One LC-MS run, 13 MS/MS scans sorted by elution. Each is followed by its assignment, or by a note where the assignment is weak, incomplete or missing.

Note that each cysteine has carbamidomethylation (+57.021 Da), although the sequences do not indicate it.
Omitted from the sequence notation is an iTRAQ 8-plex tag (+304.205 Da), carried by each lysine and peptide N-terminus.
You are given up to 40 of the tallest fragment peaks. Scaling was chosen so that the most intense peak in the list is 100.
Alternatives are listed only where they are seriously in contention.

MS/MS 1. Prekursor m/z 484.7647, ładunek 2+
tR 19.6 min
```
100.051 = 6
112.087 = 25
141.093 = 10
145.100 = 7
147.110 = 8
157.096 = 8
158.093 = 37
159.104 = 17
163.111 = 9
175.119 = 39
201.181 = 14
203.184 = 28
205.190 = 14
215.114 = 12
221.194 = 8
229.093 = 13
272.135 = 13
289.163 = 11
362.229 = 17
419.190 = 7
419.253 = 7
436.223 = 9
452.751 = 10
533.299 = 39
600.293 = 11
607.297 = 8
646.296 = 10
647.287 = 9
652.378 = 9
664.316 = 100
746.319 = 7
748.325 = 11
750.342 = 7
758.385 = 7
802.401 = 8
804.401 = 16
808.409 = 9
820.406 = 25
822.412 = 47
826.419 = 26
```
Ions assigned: [(175.119, "y1 +R"), (289.163, "y3 +GG"), (436.223, "y4 +F"), (607.297, "y6 +GN"), (362.229, "b1 +G"), (419.253, "b2 +G"), (533.299, "b3 +N"), (158.093, "y1-NH3"), (215.114, "y2-NH3"), (272.135, "y3-NH3"), (112.087, "imm(R-NH3)")]
Shortlist:
1) GGNFGGR: 95%
Calculated mass: 967.5142 Da; Precursor mass error: +0.6 ppm; Bonds covered: 5 of 6; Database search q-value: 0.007

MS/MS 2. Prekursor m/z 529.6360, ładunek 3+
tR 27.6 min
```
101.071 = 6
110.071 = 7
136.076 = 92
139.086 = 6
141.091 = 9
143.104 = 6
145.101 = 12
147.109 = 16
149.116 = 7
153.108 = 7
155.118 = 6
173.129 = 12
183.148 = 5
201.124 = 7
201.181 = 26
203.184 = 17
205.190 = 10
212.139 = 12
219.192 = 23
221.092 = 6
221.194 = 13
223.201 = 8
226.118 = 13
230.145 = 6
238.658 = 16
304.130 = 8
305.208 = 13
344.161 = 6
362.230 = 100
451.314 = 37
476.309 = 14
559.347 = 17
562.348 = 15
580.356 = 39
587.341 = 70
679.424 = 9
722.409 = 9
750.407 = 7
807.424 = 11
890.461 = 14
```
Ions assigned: [(451.314, "y1 +K"), (580.356, "y2 +E"), (679.424, "y3 +V"), (362.230, "b1 +G"), (587.341, "b3 +PQ"), (750.407, "b4 +Y"), (807.424, "b5 +G"), (562.348, "y2-H2O"), (890.461, "b6-H2O"), (559.347, "a3"), (722.409, "a4"), (173.129, "TV-CO internal"), (201.124, "TV internal"), (221.092, "YG internal"), (226.118, "PQ internal"), (101.071, "imm(Q)"), (136.076, "imm(Y)"), (305.208, "cleaved tag")]
Shortlist:
1) GPQYGTVEK: 99%
Calculated mass: 1585.8925 Da; Precursor mass error: -4.0 ppm; Bonds covered: 7 of 8; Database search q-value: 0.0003

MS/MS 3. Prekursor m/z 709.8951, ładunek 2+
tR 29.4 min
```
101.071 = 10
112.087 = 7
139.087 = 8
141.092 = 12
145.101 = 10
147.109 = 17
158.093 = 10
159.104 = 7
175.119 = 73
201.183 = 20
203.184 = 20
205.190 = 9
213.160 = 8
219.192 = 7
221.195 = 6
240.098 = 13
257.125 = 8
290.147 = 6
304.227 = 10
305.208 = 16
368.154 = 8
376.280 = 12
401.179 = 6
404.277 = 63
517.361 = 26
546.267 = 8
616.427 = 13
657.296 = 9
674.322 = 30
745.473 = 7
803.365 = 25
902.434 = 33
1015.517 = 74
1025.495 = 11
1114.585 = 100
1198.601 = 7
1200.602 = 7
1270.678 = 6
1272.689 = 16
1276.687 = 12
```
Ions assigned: [(175.119, "y1 +R"), (290.147, "y2 +D"), (546.267, "y4 +QQ"), (674.322, "y5 +Q"), (803.365, "y6 +E"), (902.434, "y7 +V"), (1015.517, "y8 +L"), (404.277, "b1 +V"), (517.361, "b2 +L"), (616.427, "b3 +V"), (745.473, "b4 +E"), (158.093, "y1-NH3"), (401.179, "y3-NH3"), (657.296, "y5-NH3"), (376.280, "a1"), (213.160, "LV internal"), (257.125, "QQ internal"), (101.071, "imm(Q)"), (112.087, "imm(R-NH3)")]
Shortlist:
1) VLVEQQQDR: 99%
Calculated mass: 1417.7832 Da; Precursor mass error: -5.3 ppm; Bonds covered: 7 of 8; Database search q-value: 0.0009

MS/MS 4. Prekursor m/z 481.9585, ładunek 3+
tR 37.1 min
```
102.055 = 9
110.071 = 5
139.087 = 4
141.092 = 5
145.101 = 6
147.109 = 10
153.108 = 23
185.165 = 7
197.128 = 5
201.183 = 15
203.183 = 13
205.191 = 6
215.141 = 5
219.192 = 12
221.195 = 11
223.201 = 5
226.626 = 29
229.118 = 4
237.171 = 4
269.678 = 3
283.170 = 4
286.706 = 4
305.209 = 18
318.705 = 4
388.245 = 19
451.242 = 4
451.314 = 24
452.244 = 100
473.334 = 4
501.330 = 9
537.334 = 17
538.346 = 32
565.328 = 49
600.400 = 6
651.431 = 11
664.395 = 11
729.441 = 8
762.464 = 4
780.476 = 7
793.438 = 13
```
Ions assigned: [(451.314, "y1 +K"), (538.346, "y2 +S"), (269.678, "y2²⁺"), (651.431, "y3 +L"), (780.476, "y4 +E"), (452.244, "b1 +M[+15.9949]"), (565.328, "b2 +L"), (664.395, "b3 +V"), (793.438, "b4 +E"), (762.464, "y4-H2O"), (501.330, "b2-CH4SO"), (600.400, "b3-CH4SO"), (729.441, "b4-CH4SO"), (537.334, "a2"), (229.118, "VE internal"), (102.055, "imm(E)"), (305.209, "cleaved tag")]
Shortlist:
1) M[+15.9949]LVELSK: 99%
Calculated mass: 1442.8628 Da; Precursor mass error: -6.3 ppm; Bonds covered: 6 of 6; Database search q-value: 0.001

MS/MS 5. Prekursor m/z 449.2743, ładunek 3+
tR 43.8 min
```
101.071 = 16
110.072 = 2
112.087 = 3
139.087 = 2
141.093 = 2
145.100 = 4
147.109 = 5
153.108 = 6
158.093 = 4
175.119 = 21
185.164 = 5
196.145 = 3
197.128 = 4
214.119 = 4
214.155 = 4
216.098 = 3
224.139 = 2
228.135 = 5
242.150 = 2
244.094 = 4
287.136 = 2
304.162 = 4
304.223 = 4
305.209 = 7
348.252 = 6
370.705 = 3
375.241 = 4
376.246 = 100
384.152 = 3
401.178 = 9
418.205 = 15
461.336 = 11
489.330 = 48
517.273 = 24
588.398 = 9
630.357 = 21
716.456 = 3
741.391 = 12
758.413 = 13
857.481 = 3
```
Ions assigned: [(175.119, "y1 +R"), (304.162, "y2 +E"), (418.205, "y3 +N"), (517.273, "y4 +V"), (630.357, "y5 +L"), (758.413, "y6 +Q"), (857.481, "y7 +V"), (376.246, "b1 +A"), (489.330, "b2 +I"), (588.398, "b3 +V"), (716.456, "b4 +Q"), (158.093, "y1-NH3"), (287.136, "y2-NH3"), (401.178, "y3-NH3"), (741.391, "y6-NH3"), (370.705, "y6-H2O²⁺"), (348.252, "a1"), (461.336, "a2"), (214.119, "VN internal"), (214.155, "QL-CO internal"), (216.098, "NE-CO internal"), (228.135, "VQ internal"), (242.150, "QL internal"), (244.094, "NE internal"), (101.071, "imm(Q)"), (112.087, "imm(R-NH3)")]
Shortlist:
1) AIVQLVNER: 99%
Calculated mass: 1344.8032 Da; Precursor mass error: -1.6 ppm; Bonds covered: 8 of 8; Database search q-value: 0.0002

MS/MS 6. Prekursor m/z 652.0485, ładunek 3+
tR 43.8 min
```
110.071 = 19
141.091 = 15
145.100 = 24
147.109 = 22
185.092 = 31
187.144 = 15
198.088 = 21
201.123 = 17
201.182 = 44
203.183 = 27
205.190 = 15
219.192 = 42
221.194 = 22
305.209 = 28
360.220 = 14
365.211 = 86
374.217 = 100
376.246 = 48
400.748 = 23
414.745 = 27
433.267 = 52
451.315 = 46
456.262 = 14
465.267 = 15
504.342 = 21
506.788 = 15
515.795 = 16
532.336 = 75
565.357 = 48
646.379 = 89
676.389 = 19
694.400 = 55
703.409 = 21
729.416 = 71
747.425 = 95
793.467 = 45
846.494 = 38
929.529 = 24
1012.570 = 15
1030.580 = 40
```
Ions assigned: [(451.315, "y1 +K"), (565.357, "y2 +N"), (694.400, "y3 +E"), (793.467, "y4 +V"), (376.246, "b1 +A"), (433.267, "b2 +G"), (532.336, "b3 +V"), (646.379, "b4 +N"), (747.425, "b5 +T"), (846.494, "b6 +V"), (676.389, "y3-H2O"), (729.416, "b5-H2O"), (929.529, "b7-H2O"), (1030.580, "b8-H2O"), (504.342, "a3"), (201.123, "TV internal"), (305.209, "cleaved tag")]
Shortlist:
1) AGVNTVTTLVENK: 99%
Calculated mass: 1953.1356 Da; Precursor mass error: -6.1 ppm; Bonds covered: 10 of 12; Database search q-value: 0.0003

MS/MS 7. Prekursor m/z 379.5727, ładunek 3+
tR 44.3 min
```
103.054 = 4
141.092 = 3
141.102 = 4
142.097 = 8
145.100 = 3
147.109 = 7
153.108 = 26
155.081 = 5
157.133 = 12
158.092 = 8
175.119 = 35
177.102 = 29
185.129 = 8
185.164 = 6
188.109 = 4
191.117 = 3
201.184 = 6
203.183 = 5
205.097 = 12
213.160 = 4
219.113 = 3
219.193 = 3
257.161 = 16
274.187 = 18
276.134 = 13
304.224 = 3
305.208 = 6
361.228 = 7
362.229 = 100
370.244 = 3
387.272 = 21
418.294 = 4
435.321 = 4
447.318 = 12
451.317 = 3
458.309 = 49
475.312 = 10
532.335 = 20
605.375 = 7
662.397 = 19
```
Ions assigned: [(175.119, "y1 +R"), (274.187, "y2 +V"), (387.272, "y3 +I"), (458.309, "y4 +A"), (605.375, "y5 +F"), (662.397, "y6 +G"), (362.229, "b1 +G"), (475.312, "b2 +I"), (532.335, "b3 +G"), (158.092, "y1-NH3"), (257.161, "y2-NH3"), (370.244, "y3-NH3"), (447.318, "a2"), (157.133, "AI-CO internal"), (177.102, "GF-CO internal"), (185.129, "AI internal"), (185.164, "IV-CO internal"), (191.117, "FA-CO internal"), (205.097, "GF internal"), (213.160, "IV internal"), (219.113, "FA internal"), (276.134, "GFA internal")]
Shortlist:
1) GIGFAIVR: 65%
2) GLGFAIVR: 35%
These differ only by I and L, which have the same mass.

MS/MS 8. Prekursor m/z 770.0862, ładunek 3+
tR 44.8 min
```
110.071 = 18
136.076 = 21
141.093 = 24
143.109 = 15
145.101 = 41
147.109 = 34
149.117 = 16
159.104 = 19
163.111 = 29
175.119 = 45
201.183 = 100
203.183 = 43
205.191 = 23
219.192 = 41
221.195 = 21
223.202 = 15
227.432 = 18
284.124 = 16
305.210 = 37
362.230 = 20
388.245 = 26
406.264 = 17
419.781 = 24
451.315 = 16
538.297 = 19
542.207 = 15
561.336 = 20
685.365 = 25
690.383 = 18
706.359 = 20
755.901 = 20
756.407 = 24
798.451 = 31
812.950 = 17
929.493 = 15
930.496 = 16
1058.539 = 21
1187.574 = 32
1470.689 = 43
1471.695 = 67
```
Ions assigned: [(175.119, "y1 +R"), (538.297, "y4 +IYS"), (685.365, "y5 +F"), (798.451, "y6 +L"), (929.493, "y7 +M"), (1058.539, "y8 +E"), (1187.574, "y9 +E"), (1470.689, "y12 +PAD"), (406.264, "b1 +T"), (419.781, "b2²⁺ +K"), (561.336, "b5²⁺ +PAD"), (690.383, "b7²⁺ +EE"), (755.901, "b8²⁺ +M"), (284.124, "PAD internal"), (542.207, "PADEE internal"), (136.076, "imm(Y)"), (305.210, "cleaved tag"), (756.407, "b8²⁺ M+1"), (930.496, "y7 M+1"), (1471.695, "y12 M+1")]
Shortlist:
1) TKPADEEMLFIYSR: 99%
Calculated mass: 2307.2394 Da; Precursor mass error: -1.2 ppm; Bonds covered: 9 of 13; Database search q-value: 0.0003; Taxon: Capra hircus

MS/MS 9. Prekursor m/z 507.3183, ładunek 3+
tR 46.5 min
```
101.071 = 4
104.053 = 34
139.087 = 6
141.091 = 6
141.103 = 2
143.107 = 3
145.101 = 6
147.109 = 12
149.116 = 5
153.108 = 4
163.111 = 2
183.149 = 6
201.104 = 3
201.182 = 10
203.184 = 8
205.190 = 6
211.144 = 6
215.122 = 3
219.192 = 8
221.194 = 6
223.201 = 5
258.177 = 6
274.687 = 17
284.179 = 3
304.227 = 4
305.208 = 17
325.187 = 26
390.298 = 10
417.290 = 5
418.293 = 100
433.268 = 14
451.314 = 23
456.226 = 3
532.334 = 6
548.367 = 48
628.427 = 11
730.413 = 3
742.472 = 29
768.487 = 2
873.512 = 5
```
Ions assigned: [(451.314, "y1 +K"), (548.367, "y2 +P"), (274.687, "y2²⁺"), (418.293, "b1 +I"), (628.427, "b3 +PL"), (742.472, "b4 +N"), (873.512, "b5 +M"), (390.298, "a1"), (183.149, "PL-CO internal"), (211.144, "PL internal"), (325.187, "PLN internal"), (456.226, "PLNM internal"), (104.053, "imm(M)"), (305.208, "cleaved tag")]
Shortlist:
1) IPLNMVPK: 99%
Calculated mass: 1518.9417 Da; Precursor mass error: -5.7 ppm; Bonds covered: 6 of 7; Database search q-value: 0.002

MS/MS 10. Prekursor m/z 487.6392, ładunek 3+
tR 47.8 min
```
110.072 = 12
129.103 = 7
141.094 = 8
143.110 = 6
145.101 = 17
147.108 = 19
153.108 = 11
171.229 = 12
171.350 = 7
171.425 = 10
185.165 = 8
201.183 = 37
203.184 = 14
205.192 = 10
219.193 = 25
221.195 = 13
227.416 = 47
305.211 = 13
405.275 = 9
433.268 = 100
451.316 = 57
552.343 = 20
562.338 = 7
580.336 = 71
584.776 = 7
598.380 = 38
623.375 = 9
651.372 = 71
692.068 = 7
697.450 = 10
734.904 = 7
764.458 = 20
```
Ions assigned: [(451.316, "y1 +K"), (598.380, "y2 +F"), (697.450, "y3 +V"), (433.268, "b1 +Q"), (580.336, "b2 +F"), (651.372, "b3 +A"), (764.458, "b4 +I"), (405.275, "a1"), (552.343, "a2"), (623.375, "a3"), (305.211, "cleaved tag")]
Shortlist:
1) QFAIVFK: 98%
Calculated mass: 1459.9012 Da; Precursor mass error: -3.7 ppm; Bonds covered: 6 of 6; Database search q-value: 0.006

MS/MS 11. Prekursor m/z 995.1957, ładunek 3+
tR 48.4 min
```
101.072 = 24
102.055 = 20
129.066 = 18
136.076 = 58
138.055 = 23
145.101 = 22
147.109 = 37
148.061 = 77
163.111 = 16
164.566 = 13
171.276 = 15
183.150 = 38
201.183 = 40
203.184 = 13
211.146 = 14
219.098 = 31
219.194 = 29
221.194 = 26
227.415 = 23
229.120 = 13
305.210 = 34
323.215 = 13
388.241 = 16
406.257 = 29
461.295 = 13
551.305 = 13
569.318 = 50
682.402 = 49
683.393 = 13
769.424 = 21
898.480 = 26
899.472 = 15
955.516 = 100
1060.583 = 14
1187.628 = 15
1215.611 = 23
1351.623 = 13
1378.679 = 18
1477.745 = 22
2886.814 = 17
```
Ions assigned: [(148.061, "y1 +E"), (219.098, "y2 +A"), (406.257, "b1 +T"), (569.318, "b2 +Y"), (682.402, "b3 +L"), (769.424, "b4 +S"), (898.480, "b5 +E"), (955.516, "b6 +G"), (1215.611, "b8 +PY"), (1378.679, "b9 +Y"), (1477.745, "b10 +V"), (1060.583, "b13²⁺ +KPI"), (551.305, "b2-H2O"), (101.072, "GA-CO internal"), (129.066, "GA internal"), (102.055, "imm(E)"), (136.076, "imm(Y)"), (305.210, "cleaved tag")]
Shortlist:
1) TYLSEGPYYVKPISTTAVEGAE: 99%
Calculated mass: 2982.5687 Da; Precursor mass error: -1.2 ppm; Bonds covered: 12 of 21; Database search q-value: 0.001

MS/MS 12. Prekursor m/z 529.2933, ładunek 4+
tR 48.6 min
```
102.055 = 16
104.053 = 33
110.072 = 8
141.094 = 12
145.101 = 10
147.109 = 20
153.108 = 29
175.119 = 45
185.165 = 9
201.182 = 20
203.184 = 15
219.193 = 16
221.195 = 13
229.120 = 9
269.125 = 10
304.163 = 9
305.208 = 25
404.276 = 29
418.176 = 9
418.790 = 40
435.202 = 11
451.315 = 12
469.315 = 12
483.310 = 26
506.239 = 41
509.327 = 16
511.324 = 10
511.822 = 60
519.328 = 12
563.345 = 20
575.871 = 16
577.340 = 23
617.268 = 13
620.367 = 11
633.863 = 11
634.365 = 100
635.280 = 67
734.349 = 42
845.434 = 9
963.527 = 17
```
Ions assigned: [(175.119, "y1 +R"), (304.163, "y2 +E"), (435.202, "y3 +M"), (506.239, "y4 +A"), (635.280, "y5 +E"), (734.349, "y6 +V"), (404.276, "b1 +V"), (418.790, "b2²⁺ +K"), (483.310, "b3²⁺ +E"), (511.822, "b4²⁺ +G"), (577.340, "b5²⁺ +M"), (634.365, "b6²⁺ +N"), (418.176, "y3-NH3"), (617.268, "y5-H2O"), (229.120, "VE internal"), (102.055, "imm(E)"), (104.053, "imm(M)")]
Shortlist:
1) VKEGMNIVEAMER: 99%
Calculated mass: 2113.1485 Da; Precursor mass error: -2.1 ppm; Bonds covered: 12 of 12; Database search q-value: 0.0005

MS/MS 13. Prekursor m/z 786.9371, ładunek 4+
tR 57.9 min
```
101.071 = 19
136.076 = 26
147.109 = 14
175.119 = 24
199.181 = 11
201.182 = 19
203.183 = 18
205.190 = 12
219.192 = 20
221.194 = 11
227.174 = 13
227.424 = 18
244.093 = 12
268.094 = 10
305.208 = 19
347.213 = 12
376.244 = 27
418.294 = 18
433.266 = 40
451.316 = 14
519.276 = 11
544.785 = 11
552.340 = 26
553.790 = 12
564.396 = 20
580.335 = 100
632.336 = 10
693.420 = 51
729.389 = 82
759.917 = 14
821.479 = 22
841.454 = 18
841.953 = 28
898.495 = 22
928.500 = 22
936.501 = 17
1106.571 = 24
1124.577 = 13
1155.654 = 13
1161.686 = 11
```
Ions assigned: [(175.119, "y1 +R"), (632.336, "y5"), (729.389, "y6 +P"), (1161.686, "y7 +K"), (759.917, "y10²⁺ +EEV"), (841.454, "y11²⁺ +Y"), (376.244, "b1 +A"), (433.266, "b2 +G"), (580.335, "b3 +F"), (693.420, "b4 +I"), (821.479, "b5 +Q"), (936.501, "b6 +D"), (1124.577, "b8 +TS"), (1106.571, "b8-H2O"), (552.340, "a3"), (199.181, "LI-CO internal"), (227.174, "LI internal"), (244.093, "QD internal"), (519.276, "ILYE internal"), (101.071, "imm(Q)"), (136.076, "imm(Y)"), (841.953, "y11²⁺ M+1")]
Shortlist:
1) AGFIQDTSLILYEEVKPNLTER: 99%
Calculated mass: 3143.7328 Da; Precursor mass error: -4.3 ppm; Bonds covered: 13 of 21; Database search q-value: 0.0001

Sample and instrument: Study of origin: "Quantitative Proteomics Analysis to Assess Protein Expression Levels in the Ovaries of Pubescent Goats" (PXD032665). This sample is of Capra hircus origin. Sample conditions: strain: Anhui white goat; material: ovary; itraq mix: prepubertal and pubertal ovaries. Digestion enzyme: trypsin. Measurements were performed with Q Exactive HF as the instrument.